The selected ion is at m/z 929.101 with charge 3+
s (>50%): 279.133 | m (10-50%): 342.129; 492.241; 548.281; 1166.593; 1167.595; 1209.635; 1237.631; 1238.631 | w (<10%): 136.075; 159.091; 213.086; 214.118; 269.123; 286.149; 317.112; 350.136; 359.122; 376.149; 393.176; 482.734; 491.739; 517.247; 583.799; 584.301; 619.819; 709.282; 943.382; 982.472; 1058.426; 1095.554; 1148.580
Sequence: ERPPTTWNLAAPDEYGFYANVNPY
P(correct): 90%
Modified residues: none
Share of listed intensity explained: 91%
Backbone bonds with an ion: 8 of 23
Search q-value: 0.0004
Source protein: Protein-methionine-sulfoxide reductase catalytic subunit MsrP (msrP, P76342)
Location: 261-284
Species: Escherichia coli
Stretches of unproven order: E1-R2, P3-N8, P12-N20, P23-Y24
Fragment annotation:
279.133,y2 +PY
393.176,y3 +N
492.241,y4 +V
286.149,b2 +ER
982.472,b8
491.739,b8²⁺
1095.554,b9 +L
548.281,b9²⁺
1166.593,b10 +A
583.799,b10²⁺
1237.631,b11 +A
376.149,y3-NH3
269.123,b2-NH3
482.734,b8-H2O²⁺
1148.580,b10-H2O
1209.635,a11
213.086,int(PD)
214.118,int(NV)
342.129,int(PDE)
350.136,int(EYG)
709.282,int(PDEYGF)
136.075,imm(Y)
159.091,imm(W)
584.301,b10²⁺ M+1
1167.595,b10 M+1
1238.631,b11 M+1

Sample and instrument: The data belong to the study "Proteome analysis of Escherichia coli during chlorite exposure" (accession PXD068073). The sample was sourced from Escherichia coli. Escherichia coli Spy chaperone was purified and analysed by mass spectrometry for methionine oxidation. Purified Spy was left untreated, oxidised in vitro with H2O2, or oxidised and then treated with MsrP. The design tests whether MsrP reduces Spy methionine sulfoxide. Proteolysis: trypsin. Acquisition was done on Orbitrap Astral.